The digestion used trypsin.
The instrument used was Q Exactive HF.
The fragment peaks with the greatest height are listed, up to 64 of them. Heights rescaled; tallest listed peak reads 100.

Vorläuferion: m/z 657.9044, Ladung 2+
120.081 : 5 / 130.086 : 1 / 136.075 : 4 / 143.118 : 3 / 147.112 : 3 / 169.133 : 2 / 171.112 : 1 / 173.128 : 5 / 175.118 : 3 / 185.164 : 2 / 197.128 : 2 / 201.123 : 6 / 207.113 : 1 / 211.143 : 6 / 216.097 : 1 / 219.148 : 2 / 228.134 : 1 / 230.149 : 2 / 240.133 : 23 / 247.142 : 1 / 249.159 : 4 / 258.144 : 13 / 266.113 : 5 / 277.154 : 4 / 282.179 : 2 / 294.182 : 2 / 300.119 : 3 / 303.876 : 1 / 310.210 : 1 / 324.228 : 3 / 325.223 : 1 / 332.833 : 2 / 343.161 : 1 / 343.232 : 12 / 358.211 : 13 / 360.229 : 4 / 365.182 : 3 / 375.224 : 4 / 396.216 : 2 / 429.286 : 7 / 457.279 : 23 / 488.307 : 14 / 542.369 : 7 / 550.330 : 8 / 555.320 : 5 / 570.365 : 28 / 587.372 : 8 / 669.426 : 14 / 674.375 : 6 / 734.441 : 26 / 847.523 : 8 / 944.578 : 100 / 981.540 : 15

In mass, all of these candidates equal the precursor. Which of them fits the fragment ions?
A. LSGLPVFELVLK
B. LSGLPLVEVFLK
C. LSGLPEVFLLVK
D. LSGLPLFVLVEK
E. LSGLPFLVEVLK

Candidate D.

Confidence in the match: 99%
Marked peaks:
944.58 y8
570.37 int(PLFVL)
734.44 y6
240.13 b3-H2O
457.28 int(PLFV)
669.43 int(PLFVLV)
488.31 y4
258.14 b3
358.21 int(PLF)
587.37 y5
847.52 y7
201.12 b2
211.14 int(LP)
120.08 imm F
173.13 a2
375.22 y3
360.23 int(LFV)
324.23 int(LPL)
143.12 int(GL-CO)
147.11 y1
230.15 a3
219.15 int(FV-CO)
247.14 int(FV)
130.09 y1-NH3
171.11 int(GL)